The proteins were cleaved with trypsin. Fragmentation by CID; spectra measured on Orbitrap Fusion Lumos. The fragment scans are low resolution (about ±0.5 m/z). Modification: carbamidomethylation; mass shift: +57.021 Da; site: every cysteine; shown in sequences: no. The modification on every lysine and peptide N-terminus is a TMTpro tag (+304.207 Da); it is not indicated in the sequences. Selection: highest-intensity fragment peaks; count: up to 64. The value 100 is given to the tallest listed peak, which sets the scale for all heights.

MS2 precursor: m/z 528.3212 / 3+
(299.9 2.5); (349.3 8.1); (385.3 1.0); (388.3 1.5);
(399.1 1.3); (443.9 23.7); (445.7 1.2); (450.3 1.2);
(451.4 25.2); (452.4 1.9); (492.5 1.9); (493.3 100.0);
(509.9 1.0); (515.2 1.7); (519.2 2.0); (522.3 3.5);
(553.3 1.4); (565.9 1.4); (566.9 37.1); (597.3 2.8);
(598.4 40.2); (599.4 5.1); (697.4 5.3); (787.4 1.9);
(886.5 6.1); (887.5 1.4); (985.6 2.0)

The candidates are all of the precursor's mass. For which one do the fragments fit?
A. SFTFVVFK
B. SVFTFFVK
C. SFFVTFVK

A, namely SFTFVVFK.

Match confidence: 99%
Matched peaks: 493.3 [b_6++] | 598.4 [y_2] | 566.9 [b_7++] | 451.4 [y_1] | 443.9 [b_5++] | 349.3 [y_3++] | 886.5 [b_5] | 697.4 [y_3] | 599.4 [y_2 M+1] | 299.9 [y_2++] | 985.6 [b_6] | 452.4 [y_1 M+1] | 887.5 [b_5 M+1]